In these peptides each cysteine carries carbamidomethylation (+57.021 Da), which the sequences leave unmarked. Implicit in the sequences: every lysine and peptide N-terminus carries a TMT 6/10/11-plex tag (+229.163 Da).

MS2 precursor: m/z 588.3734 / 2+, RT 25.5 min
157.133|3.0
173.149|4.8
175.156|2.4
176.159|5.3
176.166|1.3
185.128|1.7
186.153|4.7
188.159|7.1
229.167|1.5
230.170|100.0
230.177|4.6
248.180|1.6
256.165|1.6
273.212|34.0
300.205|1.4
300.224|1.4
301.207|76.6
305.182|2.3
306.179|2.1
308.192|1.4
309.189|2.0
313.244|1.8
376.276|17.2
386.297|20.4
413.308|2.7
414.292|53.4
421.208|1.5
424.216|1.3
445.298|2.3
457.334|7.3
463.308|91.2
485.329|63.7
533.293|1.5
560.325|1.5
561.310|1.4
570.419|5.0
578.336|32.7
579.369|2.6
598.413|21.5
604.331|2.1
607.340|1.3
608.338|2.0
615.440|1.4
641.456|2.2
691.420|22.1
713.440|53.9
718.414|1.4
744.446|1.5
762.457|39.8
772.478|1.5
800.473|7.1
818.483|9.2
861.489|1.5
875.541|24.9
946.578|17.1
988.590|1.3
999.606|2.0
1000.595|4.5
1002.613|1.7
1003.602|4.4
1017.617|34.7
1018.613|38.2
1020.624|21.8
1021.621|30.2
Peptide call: AIAIDSK
Match confidence: 80%
Other candidates: ALALDSK [20%]
Mass alone cannot separate the I and L versions.
Peak labels for the leading candidate: internal-IA-CO (157.133), internal-IA (185.128), cleaved tag (230.170), a1 (273.212), b1 (301.207), y1 (376.276), a2 (386.297), b2 (414.292), y2-H2O (445.298), a3 (457.334), y2 (463.308), b3 (485.329), y3-H2O (560.325), y3-NH3 (561.310), a4 (570.419), y3 (578.336), parent-H2O^2+ (579.369), b4 (598.413), y4 (691.420), b5 (713.440), y5-H2O (744.446), y5 (762.457), a6 (772.478), b6 (800.473), y6 (875.541)

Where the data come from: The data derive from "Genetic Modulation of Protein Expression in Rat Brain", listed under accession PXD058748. The analysed material came from Rattus norvegicus. Experimental condition: material: whole brain. Protease for the digest: trypsin. Recorded with HCD fragmentation (instrument: Orbitrap Fusion).